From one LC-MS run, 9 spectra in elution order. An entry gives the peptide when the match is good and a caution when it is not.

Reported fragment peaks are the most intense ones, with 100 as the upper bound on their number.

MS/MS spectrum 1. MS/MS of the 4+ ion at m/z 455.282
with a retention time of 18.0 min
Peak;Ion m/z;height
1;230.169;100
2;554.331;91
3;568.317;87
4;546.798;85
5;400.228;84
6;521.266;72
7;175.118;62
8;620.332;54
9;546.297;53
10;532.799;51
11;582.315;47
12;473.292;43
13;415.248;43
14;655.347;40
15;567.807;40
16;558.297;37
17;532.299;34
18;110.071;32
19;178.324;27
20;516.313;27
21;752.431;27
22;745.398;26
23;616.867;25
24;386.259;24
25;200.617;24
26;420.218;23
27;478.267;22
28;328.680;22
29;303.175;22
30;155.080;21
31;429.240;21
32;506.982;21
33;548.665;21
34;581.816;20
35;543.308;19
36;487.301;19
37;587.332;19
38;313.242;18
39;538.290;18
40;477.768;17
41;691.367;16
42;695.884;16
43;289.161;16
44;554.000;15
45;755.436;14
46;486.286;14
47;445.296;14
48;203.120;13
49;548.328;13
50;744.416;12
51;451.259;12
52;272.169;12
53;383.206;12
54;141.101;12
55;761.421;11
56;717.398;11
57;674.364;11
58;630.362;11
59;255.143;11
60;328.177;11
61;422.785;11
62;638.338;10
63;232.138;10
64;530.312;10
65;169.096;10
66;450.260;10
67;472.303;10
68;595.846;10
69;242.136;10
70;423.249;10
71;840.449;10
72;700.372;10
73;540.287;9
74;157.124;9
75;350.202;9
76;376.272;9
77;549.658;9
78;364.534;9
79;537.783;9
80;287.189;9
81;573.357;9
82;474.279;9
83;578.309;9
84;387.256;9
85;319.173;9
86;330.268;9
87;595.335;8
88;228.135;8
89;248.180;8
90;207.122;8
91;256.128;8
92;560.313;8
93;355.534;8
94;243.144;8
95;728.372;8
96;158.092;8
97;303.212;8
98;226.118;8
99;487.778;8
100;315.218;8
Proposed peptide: K[TMT6plex]K[TMT6plex]EESEK[TMT6plex]PR, speculative; else [TMT6plex]-KK[TMT6plex]EESEK[TMT6plex]PR, speculative
Too few site-determining ions to place the modification firmly.
Marked peaks under the best match: 230.169 -> cleaved tag, 175.118 -> y1, 516.313 -> b7(3+), 548.665 -> b8(3+), 487.301 -> b4(2+), 272.169 -> y2, 255.143 -> y2-NH3, 422.785 -> b3(2+), 423.249 -> y5(2+), 330.268 -> a1, 595.335 -> b6(2+), 158.092 -> y1-NH3, 487.778 -> y6(2+), 315.218 -> y3(2+)

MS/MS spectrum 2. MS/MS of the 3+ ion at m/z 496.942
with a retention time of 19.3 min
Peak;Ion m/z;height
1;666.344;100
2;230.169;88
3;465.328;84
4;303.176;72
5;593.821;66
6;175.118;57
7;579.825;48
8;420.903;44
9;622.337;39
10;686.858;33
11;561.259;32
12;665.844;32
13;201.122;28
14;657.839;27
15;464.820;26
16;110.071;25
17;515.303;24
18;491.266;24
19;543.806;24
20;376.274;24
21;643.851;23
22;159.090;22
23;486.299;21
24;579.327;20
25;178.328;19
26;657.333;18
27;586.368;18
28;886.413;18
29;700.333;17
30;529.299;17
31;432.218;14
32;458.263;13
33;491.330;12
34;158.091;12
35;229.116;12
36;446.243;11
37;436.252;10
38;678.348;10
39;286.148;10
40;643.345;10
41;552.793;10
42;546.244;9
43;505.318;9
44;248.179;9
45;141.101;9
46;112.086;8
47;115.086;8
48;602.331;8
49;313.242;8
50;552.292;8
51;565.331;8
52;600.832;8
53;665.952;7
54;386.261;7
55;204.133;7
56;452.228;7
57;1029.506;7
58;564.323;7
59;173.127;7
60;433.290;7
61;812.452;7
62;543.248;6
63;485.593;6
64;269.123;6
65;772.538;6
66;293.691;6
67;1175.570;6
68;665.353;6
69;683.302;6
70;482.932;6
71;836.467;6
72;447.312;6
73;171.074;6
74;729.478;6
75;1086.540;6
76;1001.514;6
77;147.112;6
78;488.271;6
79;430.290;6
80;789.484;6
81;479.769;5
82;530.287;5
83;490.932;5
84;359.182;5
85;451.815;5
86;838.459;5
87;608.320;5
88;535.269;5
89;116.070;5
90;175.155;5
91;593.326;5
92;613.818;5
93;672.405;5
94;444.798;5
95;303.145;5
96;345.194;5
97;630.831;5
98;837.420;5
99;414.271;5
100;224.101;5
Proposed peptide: VEK[TMT6plex]WREEQR, firm
Mods: a TMT 6/10/11-plex tag on K3
Marked peaks: 230.169 -> cleaved tag, 303.176 -> y2, 593.821 -> b7(2+), 175.118 -> y1, 420.903 -> y7(3+), 622.337 -> y7-NH3(2+), 686.858 -> y8-NH3(2+), 561.259 -> y4, 201.122 -> a2, 491.266 -> parent-NH3(3+), 159.090 -> immonium W, 586.368 -> b3, 886.413 -> y6-NH3, 700.333 -> y5-NH3, 529.299 -> b6(2+), 432.218 -> y3, 158.091 -> y1-NH3, 229.116 -> b2, 286.148 -> y2-NH3, 112.086 -> immonium R-NH3, 543.248 -> y4-H2O, 293.691 -> b3(2+), 490.932 -> parent-H2O(3+), 359.182 -> y5(2+)

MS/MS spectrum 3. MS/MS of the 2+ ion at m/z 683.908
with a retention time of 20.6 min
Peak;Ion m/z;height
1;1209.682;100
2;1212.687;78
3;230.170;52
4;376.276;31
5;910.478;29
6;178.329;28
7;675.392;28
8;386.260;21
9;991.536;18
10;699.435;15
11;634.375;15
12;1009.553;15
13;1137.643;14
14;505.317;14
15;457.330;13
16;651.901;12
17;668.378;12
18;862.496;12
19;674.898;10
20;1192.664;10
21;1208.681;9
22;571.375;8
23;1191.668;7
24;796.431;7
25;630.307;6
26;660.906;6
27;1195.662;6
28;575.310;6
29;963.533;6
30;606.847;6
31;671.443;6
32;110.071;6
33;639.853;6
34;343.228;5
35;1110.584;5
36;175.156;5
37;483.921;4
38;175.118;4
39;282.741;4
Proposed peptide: VK[TMT6plex]NQYEK[TMT6plex], firm
Mods: a TMT 6/10/11-plex tag on K2 and a TMT 6/10/11-plex tag on K7
Marked peaks: 230.170 -> cleaved tag, 376.276 -> y1, 910.478 -> y5, 675.392 -> parent-NH3(2+), 991.536 -> b6, 699.435 -> b4, 634.375 -> y6(2+), 505.317 -> y2, 457.330 -> b2, 668.378 -> y3, 862.496 -> b5, 674.898 -> parent-H2O(2+), 571.375 -> b3, 796.431 -> y4, 671.443 -> a4

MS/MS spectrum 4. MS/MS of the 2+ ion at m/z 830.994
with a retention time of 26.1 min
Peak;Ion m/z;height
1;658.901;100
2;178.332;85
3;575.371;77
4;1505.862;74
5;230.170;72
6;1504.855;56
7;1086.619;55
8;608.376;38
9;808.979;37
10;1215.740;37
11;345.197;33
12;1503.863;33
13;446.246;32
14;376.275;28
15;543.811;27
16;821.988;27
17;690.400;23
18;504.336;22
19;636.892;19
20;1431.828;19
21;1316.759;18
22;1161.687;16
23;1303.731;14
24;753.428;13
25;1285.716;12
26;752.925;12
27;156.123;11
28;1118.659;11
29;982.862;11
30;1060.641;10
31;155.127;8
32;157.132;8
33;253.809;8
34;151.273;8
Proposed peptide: [TMT6plex]-DTPAK[TMT6plex]N[Deamidated]AQK[TMT6plex], firm
Mods: a TMT 6/10/11-plex tag on the N-terminus, a TMT 6/10/11-plex tag on K5, deamidation on N6 and a TMT 6/10/11-plex tag on K9
Marked peaks: 658.901 -> y8(2+), 575.371 -> y3, 230.170 -> cleaved tag, 1086.619 -> b6, 608.376 -> y7(2+), 1215.740 -> y7, 345.197 -> b1, 446.246 -> b2, 376.275 -> y1, 543.811 -> b6(2+), 821.988 -> parent-H2O(2+), 690.400 -> y4, 504.336 -> y2, 1285.716 -> b8

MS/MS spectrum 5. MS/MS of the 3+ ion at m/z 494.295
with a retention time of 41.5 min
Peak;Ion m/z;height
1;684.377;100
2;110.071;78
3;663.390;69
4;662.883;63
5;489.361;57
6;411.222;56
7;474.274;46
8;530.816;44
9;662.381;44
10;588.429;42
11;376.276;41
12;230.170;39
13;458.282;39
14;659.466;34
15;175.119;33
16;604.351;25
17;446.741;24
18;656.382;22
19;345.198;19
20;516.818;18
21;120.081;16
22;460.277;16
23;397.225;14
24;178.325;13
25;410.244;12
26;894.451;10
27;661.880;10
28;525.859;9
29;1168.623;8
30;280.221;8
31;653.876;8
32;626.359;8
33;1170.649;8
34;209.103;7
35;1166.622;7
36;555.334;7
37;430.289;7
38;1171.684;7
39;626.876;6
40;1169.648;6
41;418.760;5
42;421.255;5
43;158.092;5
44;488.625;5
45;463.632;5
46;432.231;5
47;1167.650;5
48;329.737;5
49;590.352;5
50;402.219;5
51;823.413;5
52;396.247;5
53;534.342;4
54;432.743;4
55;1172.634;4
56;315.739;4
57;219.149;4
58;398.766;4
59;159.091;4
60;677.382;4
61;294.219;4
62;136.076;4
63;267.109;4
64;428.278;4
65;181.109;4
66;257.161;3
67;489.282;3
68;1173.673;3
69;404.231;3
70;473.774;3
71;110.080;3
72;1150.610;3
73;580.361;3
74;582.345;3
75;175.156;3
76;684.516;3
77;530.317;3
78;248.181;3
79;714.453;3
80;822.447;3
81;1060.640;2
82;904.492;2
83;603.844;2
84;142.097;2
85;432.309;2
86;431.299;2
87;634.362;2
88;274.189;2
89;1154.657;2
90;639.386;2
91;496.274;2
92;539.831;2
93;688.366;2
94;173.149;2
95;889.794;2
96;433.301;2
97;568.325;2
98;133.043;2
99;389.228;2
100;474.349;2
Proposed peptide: [TMT6plex]-K[TMT6plex]AC[Carbamidomethyl]Q[Deamidated]IFVR, firm
Mods: a TMT 6/10/11-plex tag on the N-terminus, a TMT 6/10/11-plex tag on K1, carbamidomethylation on C3 and deamidation on Q4
Marked peaks: 663.390 -> y5, 474.274 -> b4(2+), 530.816 -> b5(2+), 230.170 -> cleaved tag, 175.119 -> y1, 604.351 -> b6(2+), 120.081 -> immonium F, 894.451 -> y7, 653.876 -> b7(2+), 421.255 -> y3, 158.092 -> y1-NH3, 488.625 -> parent-NH3(3+), 329.737 -> b2(2+), 823.413 -> y6, 534.342 -> y4, 294.219 -> b1(2+), 257.161 -> y2-NH3, 404.231 -> y3-NH3, 1060.640 -> b5, 274.189 -> y2, 133.043 -> immonium C(cam)

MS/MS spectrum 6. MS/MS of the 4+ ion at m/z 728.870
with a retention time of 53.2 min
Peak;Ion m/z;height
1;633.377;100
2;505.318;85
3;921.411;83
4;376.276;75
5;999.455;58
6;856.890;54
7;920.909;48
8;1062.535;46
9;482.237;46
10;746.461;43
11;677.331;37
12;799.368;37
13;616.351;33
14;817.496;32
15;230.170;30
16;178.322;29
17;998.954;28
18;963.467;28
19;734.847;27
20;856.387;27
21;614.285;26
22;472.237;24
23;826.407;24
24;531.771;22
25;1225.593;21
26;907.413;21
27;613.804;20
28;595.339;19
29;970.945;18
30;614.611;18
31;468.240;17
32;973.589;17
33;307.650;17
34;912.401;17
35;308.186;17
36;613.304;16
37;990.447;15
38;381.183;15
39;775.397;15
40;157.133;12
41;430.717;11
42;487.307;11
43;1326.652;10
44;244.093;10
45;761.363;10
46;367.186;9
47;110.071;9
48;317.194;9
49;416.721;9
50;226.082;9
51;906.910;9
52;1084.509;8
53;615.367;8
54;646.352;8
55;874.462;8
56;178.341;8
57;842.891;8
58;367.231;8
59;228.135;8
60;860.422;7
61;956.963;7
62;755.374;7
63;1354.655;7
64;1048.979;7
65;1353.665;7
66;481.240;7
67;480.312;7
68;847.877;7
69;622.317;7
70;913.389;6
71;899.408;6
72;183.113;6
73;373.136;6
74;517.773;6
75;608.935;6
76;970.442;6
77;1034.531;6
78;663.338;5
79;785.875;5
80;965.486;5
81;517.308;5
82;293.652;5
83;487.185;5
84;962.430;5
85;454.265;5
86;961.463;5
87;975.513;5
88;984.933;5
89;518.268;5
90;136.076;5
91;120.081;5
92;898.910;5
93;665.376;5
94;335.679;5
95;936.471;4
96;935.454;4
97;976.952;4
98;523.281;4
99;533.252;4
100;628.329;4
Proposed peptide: [TMT6plex]-HIDC[Carbamidomethyl]AHVYQN[Deamidated]ENEVGVAIQEK[TMT6plex], firm
Mods: a TMT 6/10/11-plex tag on the N-terminus, carbamidomethylation on C4, deamidation on N10 and a TMT 6/10/11-plex tag on K21
Marked peaks: 633.377 -> y3, 505.318 -> y2, 921.411 -> b13(2+) 13C, 376.276 -> y1, 999.455 -> b15(2+) 13C, 856.890 -> b12(2+) 13C, 920.909 -> b13(2+), 1062.535 -> b7, 482.237 -> b6(2+), 746.461 -> y4, 677.331 -> b9(2+), 799.368 -> b11(2+), 616.351 -> y3-NH3, 817.496 -> y5, 230.170 -> cleaved tag, 998.954 -> b15(2+), 963.467 -> b6, 734.847 -> b10(2+), 856.387 -> b12(2+), 826.407 -> b5, 531.771 -> b7(2+), 1225.593 -> b8, 613.804 -> b8(2+) 13C, 595.339 -> b3, 973.589 -> y7, 912.401 -> b13-NH3(2+), 308.186 -> y3-H2O(2+), 613.304 -> b8(2+), 990.447 -> b15-NH3(2+), 487.307 -> y2-H2O, 244.093 -> internal-QN[Deamidated], 110.071 -> immonium H, 317.194 -> y3(2+), 615.367 -> y3-H2O, 367.231 -> b1, 228.135 -> internal-GVA, 755.374 -> b4, 1353.665 -> b9, 480.312 -> b2, 847.877 -> b12-NH3(2+), 373.136 -> internal-QN[Deamidated]E, 970.442 -> b14(2+), 975.513 -> y15(2+), 136.076 -> immonium Y, 533.252 -> b11(3+)

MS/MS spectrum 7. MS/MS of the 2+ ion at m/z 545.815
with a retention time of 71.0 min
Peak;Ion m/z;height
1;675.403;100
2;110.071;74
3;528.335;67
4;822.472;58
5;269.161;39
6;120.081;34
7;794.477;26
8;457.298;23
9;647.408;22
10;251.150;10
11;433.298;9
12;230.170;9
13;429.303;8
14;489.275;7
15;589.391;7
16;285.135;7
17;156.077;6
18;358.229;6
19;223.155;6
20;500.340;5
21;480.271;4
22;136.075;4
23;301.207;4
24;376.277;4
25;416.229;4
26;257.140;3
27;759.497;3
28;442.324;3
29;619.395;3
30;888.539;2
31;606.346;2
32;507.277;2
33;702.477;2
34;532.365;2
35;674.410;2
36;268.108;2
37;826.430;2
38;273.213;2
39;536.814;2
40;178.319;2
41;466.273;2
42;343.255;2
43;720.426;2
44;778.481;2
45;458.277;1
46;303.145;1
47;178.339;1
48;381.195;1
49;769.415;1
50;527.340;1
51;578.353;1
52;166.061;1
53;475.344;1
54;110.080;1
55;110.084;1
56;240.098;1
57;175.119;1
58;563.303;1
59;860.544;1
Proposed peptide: [TMT6plex]-AGVAFFHL, firm
Mods: a TMT 6/10/11-plex tag on the N-terminus | Termini: one end was not made by the enzyme
Marked peaks: 675.403 -> b5, 110.071 -> immonium H, 528.335 -> b4, 822.472 -> b6, 269.161 -> y2, 120.081 -> immonium F, 794.477 -> a6, 457.298 -> b3, 647.408 -> a5, 251.150 -> y2-H2O, 230.170 -> cleaved tag, 429.303 -> a3, 285.135 -> internal-FH, 358.229 -> b2, 500.340 -> a4, 480.271 -> b7(2+), 301.207 -> b1, 416.229 -> y3, 257.140 -> internal-FH-CO, 273.213 -> a1, 536.814 -> parent-H2O(2+), 563.303 -> y4

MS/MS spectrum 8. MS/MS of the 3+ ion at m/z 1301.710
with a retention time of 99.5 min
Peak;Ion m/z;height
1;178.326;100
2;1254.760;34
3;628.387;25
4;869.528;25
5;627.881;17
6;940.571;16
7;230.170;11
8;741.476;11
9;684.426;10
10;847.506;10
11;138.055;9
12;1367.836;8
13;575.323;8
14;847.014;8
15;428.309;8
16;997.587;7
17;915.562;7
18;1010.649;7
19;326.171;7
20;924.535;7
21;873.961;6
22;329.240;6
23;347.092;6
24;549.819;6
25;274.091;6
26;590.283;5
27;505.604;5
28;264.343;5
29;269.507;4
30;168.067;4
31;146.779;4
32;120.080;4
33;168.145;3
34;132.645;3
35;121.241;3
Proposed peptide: [TMT6plex]-VVAELQAGTC[Carbamidomethyl]FINNYNVSPVELPFGGYK[TMT6plex]K[TMT6plex] with an M+1 precursor, good
Mods: a TMT 6/10/11-plex tag on the N-terminus, carbamidomethylation on C10, a TMT 6/10/11-plex tag on K28 and a TMT 6/10/11-plex tag on K29
Marked peaks: 1254.760 -> y7, 628.387 -> b4, 869.528 -> b6, 627.881 -> y7(2+), 940.571 -> b7, 230.170 -> cleaved tag, 741.476 -> b5, 684.426 -> y8(2+), 1367.836 -> y8, 847.014 -> y11(2+), 428.309 -> b2, 997.587 -> b8, 1010.649 -> y5, 326.171 -> internal-PVE, 329.240 -> b1, 120.080 -> immonium F

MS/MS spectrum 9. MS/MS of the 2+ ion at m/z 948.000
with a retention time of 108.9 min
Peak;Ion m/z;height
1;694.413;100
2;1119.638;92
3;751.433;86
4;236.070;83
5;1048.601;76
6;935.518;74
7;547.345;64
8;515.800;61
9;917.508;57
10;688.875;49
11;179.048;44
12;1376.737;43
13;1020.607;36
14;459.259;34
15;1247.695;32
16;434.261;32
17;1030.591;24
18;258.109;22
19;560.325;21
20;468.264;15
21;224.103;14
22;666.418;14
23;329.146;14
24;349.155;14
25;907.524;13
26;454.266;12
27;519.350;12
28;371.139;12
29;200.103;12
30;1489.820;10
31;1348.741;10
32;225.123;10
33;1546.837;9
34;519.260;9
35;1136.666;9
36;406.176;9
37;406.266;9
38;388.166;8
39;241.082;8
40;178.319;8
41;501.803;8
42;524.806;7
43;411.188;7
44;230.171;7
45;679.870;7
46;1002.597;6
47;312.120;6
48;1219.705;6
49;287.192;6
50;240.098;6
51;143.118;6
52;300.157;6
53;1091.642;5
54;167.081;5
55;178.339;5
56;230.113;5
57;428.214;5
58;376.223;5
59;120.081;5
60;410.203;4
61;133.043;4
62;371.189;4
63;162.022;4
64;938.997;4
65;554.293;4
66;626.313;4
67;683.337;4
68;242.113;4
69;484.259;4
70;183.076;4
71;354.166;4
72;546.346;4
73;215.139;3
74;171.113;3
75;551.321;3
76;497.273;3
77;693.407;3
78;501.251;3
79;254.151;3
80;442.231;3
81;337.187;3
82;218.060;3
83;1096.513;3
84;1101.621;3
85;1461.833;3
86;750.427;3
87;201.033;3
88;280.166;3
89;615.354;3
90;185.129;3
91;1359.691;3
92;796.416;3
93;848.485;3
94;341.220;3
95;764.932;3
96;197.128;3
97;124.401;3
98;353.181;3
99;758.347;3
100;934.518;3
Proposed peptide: [TMT6plex]-GFLFGPSLAQELGLGC[Carbamidomethyl], firm
Mods: a TMT 6/10/11-plex tag on the N-terminus and carbamidomethylation on C16 | Termini: one end was not made by the enzyme
Marked peaks: 694.413 -> b4, 1119.638 -> b9, 751.433 -> b5, 236.070 -> y2, 1048.601 -> b8, 935.518 -> b7, 547.345 -> b3, 917.508 -> b7-H2O, 179.048 -> y1, 1376.737 -> b11, 1020.607 -> a8, 1247.695 -> b10, 434.261 -> b2, 1030.591 -> b8-H2O, 258.109 -> internal-QE, 224.103 -> internal-GPS-H2O, 666.418 -> a4, 329.146 -> internal-AQE, 349.155 -> y3, 907.524 -> a7, 519.350 -> a3, 200.103 -> internal-AQ, 1489.820 -> b12, 1348.741 -> a11, 1546.837 -> b13, 519.260 -> y5, 406.176 -> y4, 406.266 -> a2, 388.166 -> y4-H2O, 230.171 -> cleaved tag, 1219.705 -> a10, 287.192 -> b1, 240.098 -> internal-QE-H2O, 143.118 -> internal-LG-CO, 300.157 -> internal-ELG, 1091.642 -> a9, 230.113 -> internal-QE-CO, 428.214 -> internal-QELG, 120.081 -> immonium F, 133.043 -> immonium C(cam), 938.997 -> parent-H2O(2+), 626.313 -> internal-PSLAQE, 242.113 -> internal-GPS, 171.113 -> internal-LG, 497.273 -> internal-PSLAQ, 442.231 -> internal-LAQE, 218.060 -> y2-H2O, 1101.621 -> b9-H2O, 1461.833 -> a12, 185.129 -> internal-LA, 848.485 -> b6, 341.220 -> internal-LGLG, 758.347 -> y7-H2O

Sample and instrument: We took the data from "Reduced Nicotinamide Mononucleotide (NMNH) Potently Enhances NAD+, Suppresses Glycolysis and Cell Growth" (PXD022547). The material is from Homo sapiens. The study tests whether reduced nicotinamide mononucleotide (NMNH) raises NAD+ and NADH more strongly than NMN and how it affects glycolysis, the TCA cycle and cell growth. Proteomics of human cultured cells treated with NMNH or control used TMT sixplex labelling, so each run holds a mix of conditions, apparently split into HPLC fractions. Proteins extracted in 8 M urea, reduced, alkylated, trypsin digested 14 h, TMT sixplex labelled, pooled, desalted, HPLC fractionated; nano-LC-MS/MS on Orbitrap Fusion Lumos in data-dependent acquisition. Experimental condition: material: cultured cells. Digest: trypsin. Acquired on Orbitrap Fusion Lumos with HCD.